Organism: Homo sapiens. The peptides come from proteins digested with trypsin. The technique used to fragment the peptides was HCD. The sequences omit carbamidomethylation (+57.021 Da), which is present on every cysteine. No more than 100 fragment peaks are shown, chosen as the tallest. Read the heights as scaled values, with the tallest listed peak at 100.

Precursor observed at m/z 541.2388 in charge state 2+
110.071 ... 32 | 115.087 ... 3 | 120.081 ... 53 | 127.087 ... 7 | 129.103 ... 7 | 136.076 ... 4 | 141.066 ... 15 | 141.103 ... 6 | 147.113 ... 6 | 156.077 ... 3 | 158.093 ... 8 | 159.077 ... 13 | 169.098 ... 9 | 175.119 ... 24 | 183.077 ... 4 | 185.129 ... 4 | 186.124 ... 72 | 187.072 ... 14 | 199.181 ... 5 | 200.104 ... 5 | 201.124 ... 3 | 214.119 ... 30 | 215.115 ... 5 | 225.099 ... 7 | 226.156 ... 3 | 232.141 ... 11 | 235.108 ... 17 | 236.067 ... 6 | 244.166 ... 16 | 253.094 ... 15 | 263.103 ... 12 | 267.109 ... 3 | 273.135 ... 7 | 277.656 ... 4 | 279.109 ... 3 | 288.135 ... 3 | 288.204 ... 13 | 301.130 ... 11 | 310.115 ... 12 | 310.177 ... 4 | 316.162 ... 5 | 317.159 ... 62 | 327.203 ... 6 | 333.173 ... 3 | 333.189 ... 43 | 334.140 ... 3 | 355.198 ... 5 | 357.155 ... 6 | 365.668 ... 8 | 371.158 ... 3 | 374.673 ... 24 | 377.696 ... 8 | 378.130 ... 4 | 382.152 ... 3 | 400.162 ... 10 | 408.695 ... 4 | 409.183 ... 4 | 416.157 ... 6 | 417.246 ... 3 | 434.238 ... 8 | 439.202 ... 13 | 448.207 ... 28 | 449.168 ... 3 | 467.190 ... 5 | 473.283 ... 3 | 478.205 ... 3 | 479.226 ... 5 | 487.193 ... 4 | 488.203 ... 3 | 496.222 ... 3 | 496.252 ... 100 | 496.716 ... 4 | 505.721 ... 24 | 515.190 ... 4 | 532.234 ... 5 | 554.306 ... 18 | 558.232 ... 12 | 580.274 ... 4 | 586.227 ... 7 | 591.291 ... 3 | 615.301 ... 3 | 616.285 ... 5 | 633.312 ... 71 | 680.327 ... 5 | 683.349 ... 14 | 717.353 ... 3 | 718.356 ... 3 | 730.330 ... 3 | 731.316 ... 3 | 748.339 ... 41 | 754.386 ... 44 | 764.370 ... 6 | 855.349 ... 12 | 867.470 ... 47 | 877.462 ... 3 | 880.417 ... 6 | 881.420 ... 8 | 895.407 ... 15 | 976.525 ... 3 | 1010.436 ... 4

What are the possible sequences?
ADFDHYTGR 0.99

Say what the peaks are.
* 110.07 = imm. H
* 120.08 = imm. F
* 136.08 = imm. Y
* 158.09 = y(1)-NH3
* 159.08 = a(2)
* 175.12 = y(1)
* 187.07 = b(2)
* 215.12 = y(2)-NH3
* 225.10 = internal-DH-CO
* 232.14 = y(2)
* 235.11 = internal-DF-CO
* 253.09 = internal-DH
* 263.10 = internal-DF
* 273.14 = internal-HY-CO
* 301.13 = internal-HY
* 316.16 = y(3)-NH3
* 317.16 = y(5)(2+)
* 333.19 = y(3)
* 334.14 = b(3)
* 365.67 = y(6)-H2O(2+)
* 374.67 = y(6)(2+)
* 378.13 = internal-DFD
* 400.16 = internal-FDH
* 416.16 = internal-DHY
* 439.20 = y(7)-H2O(2+)
* 448.21 = y(7)(2+)
* 449.17 = b(4)
* 479.23 = y(4)-NH3
* 496.25 = y(4)
* 496.72 = y(8)-H2O(2+)
* 505.72 = y(8)(2+)
* 515.19 = internal-DFDH
* 532.23 = p-H2O(2+)
* 558.23 = a(5)
* 586.23 = b(5)
* 615.30 = y(5)-H2O
* 616.29 = y(5)-NH3
* 633.31 = y(5)
* 730.33 = y(6)-H2O
* 731.32 = y(6)-NH3
* 748.34 = y(6)
* 895.41 = y(7)
* 1010.44 = y(8)

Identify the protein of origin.
Pleckstrin homology-like domain family B member 2 (PHLDB2, Q86SQ0), residues 126 to 134.